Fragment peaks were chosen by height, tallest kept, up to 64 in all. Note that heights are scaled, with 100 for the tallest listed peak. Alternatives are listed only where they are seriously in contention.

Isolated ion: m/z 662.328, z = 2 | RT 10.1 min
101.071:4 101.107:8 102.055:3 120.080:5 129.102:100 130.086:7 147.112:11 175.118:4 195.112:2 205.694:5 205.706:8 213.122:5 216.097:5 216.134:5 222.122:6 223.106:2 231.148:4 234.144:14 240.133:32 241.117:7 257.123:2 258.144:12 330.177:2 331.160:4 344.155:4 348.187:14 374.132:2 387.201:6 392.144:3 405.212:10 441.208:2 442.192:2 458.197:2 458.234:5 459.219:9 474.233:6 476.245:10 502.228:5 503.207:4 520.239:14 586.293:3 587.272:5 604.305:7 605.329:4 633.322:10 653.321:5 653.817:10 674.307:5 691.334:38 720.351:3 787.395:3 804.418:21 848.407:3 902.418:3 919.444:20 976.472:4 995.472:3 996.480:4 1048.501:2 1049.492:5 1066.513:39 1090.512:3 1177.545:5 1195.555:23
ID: KEFDISQQNSK
Match confidence: 99%
Other candidates: nothing close
Mods: none | Monoisotopic mass: 1322.6466 Da | From protein: Myosin-6 (Myh6, Q02566) | Protein positions: 1085-1095 | Organism: Mus musculus
Ion assignments:
101.07  immonium Q
101.11  a1
102.06  immonium E
120.08  immonium F
129.10  y1-H2O
130.09  y1-NH3
147.11  y1
216.10  internal SQ
216.13  y2-H2O
234.14  y2
240.13  b2-H2O
241.12  b2-NH3
257.12  internal QQ
258.14  b2
330.18  y3-H2O
331.16  y3-NH3
344.16  internal SQQ
348.19  y3
374.13  internal EFD-H2O
387.20  b3-H2O
392.14  internal EFD
405.21  b3
458.20  internal SQQN
458.23  y4-H2O
459.22  y4-NH3
476.25  y4
502.23  b4-H2O
503.21  b4-NH3
520.24  b4
586.29  y5-H2O
587.27  y5-NH3
604.31  y5
605.33  a5
633.32  b5
653.32  p-H2O²⁺
653.82  p-NH3²⁺
674.31  y6-NH3
691.33  y6
720.35  b6
787.40  y7-NH3
804.42  y7
848.41  b7
902.42  y8-NH3
919.44  y8
976.47  b8
1048.50  y9-H2O
1049.49  y9-NH3
1066.51  y9
1090.51  b9
1177.55  b10
1195.56  y10

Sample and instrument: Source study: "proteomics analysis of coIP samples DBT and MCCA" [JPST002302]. The origin of the sample is Mus musculus. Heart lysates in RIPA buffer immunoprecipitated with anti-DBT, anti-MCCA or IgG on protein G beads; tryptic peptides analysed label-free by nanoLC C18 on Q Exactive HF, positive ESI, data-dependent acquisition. The digest was prepared with trypsin. The peptide ions were fragmented by HCD.